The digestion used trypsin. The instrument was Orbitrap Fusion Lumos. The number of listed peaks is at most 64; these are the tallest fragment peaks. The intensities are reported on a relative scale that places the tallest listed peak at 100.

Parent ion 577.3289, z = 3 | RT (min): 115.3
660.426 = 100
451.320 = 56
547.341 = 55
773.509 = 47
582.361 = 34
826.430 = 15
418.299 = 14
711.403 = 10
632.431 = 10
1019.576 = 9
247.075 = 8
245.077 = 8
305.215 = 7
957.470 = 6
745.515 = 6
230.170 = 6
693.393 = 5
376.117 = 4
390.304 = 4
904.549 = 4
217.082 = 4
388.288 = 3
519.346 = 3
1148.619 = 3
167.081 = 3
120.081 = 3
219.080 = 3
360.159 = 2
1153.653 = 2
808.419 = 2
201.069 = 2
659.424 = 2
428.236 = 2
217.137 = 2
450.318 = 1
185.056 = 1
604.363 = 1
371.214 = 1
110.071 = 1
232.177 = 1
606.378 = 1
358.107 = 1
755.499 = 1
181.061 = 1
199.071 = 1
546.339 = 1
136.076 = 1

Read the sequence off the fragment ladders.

The uncharged mass of the precursor at m/z 577.3289 (3+) is 1728.965 Da.

Series: y; read from: C-terminus; start: water plus a proton (19.018):
y1 451.320: +432.302 = K(+304.21)
y2 582.361: +131.041 = M
y3 711.403: +129.042 = E
y4 826.430: +115.027 = D
y5 957.470: +131.040 = M
Interval from the last y ion to the full peptide (MH+): 772.50 = residues not identified by this step

From a start of one proton (1.007), the b ions read from the N-terminal end:
b1 418.299: +417.292 = L/I with the terminal +304.21
b2 547.341: +129.042 = E
b3 660.426: +113.085 = L/I
b4 773.509: +113.083 = L/I
b5 904.549: +131.040 = M
b6 1019.576: +115.027 = D
b7 1148.619: +129.043 = E
Between the last b ion and the whole peptide (MH+ - H2O): 563.34 = tentatively K(+304.21) + M, order unknown

With a calculated mass of 1728.965 Da, [TMTpro]-LELIMDEMK[TMTpro] is the matched peptide. Caveat: nothing in these steps tells L from I.

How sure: 99%
Fragment ions:
217.08: internal DE-CO
219.08: internal MD-CO
245.08: internal DE
247.08: internal MD
305.22: tag ion
358.11: internal MDE-H2O
360.16: internal IMD
376.12: internal MDE
390.30: a1
418.30: b1
451.32: y1
519.35: a2
547.34: b2
582.36: y2
632.43: a3
660.43: b3
693.39: y3-H2O
711.40: y3
745.52: a4
755.50: b4-H2O
773.51: b4
808.42: y4-H2O
826.43: y4
904.55: b5
957.47: y5
1019.58: b6
1148.62: b7